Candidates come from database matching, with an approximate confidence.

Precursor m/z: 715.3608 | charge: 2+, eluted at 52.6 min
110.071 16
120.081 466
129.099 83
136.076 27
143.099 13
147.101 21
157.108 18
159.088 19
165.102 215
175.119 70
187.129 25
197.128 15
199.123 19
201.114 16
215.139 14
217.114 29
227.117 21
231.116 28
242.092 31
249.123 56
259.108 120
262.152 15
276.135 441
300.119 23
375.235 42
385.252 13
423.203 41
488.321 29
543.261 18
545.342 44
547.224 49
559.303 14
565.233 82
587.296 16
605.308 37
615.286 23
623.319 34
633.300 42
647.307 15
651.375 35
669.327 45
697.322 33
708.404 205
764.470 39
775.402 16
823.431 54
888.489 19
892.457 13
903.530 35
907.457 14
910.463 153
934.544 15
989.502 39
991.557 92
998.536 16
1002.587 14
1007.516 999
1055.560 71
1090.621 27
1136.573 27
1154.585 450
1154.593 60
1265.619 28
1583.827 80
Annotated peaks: {"y1 +R": 175.12, "y3 +SL": 375.24, "y4 +I": 488.32, "y5 +G": 545.34, "y6 +Y": 708.40, "y7 +D": 823.43, "y8 +S": 910.46, "y9 +P": 1007.52, "y10 +F": 1154.59, "b2 +FQ": 276.14, "b3 +F": 423.20, "y1-H2O": 157.11, "y8-H2O": 892.46, "y9-H2O": 989.50, "y10-H2O": 1136.57, "y11-NH3": 1265.62, "b2-NH3": 259.11, "internal-PSD": 300.12, "imm(F)": 120.08, "imm(Y)": 136.08}
Likeliest peptide: FQFPSDYGISLR (secure, 99%)
Calculated mass: 1428.7038 Da
Matched intensity: 67%
Cleavages seen: 9 of 11
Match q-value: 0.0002

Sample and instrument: The peptides result from digestion with trypsin.